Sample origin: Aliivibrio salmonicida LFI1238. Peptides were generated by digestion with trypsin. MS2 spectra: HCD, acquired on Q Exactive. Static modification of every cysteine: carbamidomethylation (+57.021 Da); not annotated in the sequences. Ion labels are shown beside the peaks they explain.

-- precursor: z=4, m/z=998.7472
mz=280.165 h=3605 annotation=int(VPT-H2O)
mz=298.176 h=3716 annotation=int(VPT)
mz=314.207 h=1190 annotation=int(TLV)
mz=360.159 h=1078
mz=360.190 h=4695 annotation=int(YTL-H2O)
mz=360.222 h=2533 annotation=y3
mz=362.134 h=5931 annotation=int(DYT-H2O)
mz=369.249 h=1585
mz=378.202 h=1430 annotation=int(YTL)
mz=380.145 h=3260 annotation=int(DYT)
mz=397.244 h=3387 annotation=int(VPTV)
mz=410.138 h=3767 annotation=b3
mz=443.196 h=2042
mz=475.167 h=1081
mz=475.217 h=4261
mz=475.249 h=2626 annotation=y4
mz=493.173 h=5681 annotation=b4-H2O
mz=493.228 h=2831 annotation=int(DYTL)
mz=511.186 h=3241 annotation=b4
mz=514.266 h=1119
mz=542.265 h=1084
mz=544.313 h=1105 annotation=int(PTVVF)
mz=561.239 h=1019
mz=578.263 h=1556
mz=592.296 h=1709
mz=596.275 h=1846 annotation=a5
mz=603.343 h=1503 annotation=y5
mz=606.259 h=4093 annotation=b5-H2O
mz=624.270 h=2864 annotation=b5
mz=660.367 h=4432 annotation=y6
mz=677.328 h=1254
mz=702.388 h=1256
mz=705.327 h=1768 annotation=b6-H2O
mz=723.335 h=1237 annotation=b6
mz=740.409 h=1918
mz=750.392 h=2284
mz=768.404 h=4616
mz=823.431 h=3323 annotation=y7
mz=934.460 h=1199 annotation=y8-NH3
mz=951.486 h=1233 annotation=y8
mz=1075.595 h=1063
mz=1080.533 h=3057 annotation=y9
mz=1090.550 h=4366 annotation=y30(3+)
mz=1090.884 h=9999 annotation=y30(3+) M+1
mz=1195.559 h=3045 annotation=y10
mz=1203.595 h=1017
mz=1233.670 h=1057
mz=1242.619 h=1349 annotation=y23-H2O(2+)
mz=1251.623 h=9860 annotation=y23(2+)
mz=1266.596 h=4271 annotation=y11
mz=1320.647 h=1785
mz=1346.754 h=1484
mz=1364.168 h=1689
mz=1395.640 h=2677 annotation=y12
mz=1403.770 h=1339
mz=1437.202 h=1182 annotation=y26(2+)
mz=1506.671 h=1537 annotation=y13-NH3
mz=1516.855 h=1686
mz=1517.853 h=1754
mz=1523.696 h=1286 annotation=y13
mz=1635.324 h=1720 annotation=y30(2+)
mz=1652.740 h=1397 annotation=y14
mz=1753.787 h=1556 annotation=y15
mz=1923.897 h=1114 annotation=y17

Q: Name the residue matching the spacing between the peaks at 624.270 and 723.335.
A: Gap 99.065: valine (V), residue mass 99.068.

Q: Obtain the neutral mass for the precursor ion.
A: It is 3990.960 Da, since (m/z − 1.00728) × 4 gives that value.

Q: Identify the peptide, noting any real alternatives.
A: MDYTLVPTVVFSHPPIGTIGLTEQEADEQYGKDNVK (secure)

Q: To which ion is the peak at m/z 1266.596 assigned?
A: The ion observed at m/z 1266.596 is y11. It represents the last 11 residues (ADEQYGKDNVK), charge 1+.

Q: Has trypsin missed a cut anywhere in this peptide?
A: Number missed: 1, directly after K32.

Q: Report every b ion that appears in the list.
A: b3, b4, b5 and b6.